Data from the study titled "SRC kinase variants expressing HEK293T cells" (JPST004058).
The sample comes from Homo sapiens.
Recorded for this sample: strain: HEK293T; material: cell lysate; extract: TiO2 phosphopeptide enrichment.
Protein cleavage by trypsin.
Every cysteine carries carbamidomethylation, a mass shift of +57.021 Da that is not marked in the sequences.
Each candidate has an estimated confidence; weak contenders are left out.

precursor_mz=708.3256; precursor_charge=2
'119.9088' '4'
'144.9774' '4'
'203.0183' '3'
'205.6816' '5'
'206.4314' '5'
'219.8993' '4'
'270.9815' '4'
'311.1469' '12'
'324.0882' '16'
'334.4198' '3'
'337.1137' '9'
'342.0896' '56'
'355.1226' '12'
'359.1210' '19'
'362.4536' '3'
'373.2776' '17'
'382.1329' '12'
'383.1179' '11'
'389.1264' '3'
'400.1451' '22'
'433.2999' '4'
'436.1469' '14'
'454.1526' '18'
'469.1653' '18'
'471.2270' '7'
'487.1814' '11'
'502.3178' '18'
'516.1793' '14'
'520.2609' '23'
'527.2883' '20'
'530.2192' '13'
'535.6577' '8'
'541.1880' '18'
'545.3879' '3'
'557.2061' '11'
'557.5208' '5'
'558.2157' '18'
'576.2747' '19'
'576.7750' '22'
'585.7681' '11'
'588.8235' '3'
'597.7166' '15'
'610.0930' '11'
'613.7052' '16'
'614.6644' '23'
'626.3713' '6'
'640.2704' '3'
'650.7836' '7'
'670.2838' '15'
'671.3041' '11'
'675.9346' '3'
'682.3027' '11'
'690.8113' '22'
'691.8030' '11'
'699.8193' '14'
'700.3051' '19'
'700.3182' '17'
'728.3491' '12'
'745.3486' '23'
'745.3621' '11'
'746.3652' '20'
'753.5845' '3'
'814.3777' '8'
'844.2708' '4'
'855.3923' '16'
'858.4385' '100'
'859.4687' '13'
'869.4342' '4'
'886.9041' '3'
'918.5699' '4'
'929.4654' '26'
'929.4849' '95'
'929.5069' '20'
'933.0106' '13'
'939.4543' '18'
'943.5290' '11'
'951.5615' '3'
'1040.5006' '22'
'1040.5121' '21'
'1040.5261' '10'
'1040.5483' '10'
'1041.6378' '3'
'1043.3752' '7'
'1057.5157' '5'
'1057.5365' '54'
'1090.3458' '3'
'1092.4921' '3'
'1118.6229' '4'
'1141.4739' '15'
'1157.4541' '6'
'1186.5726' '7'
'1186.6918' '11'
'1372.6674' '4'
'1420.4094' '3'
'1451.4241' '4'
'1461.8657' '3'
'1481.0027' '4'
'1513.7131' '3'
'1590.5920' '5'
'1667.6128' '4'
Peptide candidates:
1) DNEQALY(ph)ELLK	very strong
Mods: phosphorylation on Y7 | Molecular formula: C59H95N14O24P | Calculated monoisotopic mass: 1414.6381 Da | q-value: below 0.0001 | Protein's organism: Homo sapiens | Order taken from the database: D1-N2, L9-K11
Ions assigned:
342.09	b3-NH3
359.12	b3
373.28	y3
469.17	b4-H2O
487.18	b4
502.32	y4
520.26	y8-H2O++
530.22	a5
541.19	b5-NH3
558.22	b5
671.30	b6
699.82	p-NH3++
700.32	p-NH3++ M+1
745.35	y5
858.44	y6
929.47	y7
1040.51	y8-NH3
1043.38	b8
1057.54	y8
1186.57	y9